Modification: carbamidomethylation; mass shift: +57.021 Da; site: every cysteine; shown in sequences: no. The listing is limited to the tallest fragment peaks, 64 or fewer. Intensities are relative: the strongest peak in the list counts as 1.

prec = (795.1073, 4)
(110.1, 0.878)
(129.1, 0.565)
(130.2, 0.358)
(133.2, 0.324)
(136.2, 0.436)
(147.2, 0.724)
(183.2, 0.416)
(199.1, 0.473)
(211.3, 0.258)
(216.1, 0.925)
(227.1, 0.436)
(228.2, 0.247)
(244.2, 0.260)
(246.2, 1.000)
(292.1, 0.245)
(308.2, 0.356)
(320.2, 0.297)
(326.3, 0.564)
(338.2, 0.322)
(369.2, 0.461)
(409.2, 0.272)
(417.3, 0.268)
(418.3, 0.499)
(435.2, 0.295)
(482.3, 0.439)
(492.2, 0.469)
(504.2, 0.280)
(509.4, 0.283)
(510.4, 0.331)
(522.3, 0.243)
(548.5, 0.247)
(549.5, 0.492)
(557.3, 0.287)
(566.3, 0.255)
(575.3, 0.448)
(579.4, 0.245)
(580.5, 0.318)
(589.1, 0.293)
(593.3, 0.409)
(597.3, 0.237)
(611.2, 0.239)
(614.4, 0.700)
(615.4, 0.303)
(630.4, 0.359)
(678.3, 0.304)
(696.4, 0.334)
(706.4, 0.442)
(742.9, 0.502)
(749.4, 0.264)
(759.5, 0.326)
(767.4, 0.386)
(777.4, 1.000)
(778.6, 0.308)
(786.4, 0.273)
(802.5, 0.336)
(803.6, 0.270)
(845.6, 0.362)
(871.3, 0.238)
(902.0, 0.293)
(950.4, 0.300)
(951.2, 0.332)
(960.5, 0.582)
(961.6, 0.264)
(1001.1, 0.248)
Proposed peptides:
- CMQM[+15.9949]AMHGVDTPIDYLNSHGTSTPVGDVK, probability 0.45
- CMQMAM[+15.9949]HGVDTPIDYLNSHGTSTPVGDVK, probability 0.30
- CM[+15.9949]QMAMHGVDTPIDYLNSHGTSTPVGDVK, probability 0.25
The doubt is over which residue is modified.
Measured neutral mass: 3176.400 Da
Peak identities under the best match: imm H (110.1); y_1-H2O (129.1); imm Y (136.2); y_1 (147.2); y_2 (246.2); b_2 (292.1); y_4 (418.3); b_8²⁺ (482.3); b_10²⁺ (589.1); y_6-NH3 (597.3); y_6 (614.4); y_6 isotope (615.4); y_14²⁺ or y_20³⁺ (706.4); y_8 (802.5); y_16²⁺ (845.6); y_25³⁺ (871.3); y_17²⁺ (902.0); y_18²⁺ (950.4); y_10 (960.5); y_10 isotope (961.6); y_19²⁺ (1001.1)

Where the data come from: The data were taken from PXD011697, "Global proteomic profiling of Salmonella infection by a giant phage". The biological source of the sample is Salmonella phage SPN3US. Sample details: material: cells; medium: M9CA medium with glucose. Protease used: trypsin. For these measurements the instrument was Orbitrap Fusion Lumos. Fragment m/z values are accurate only to about 0.5.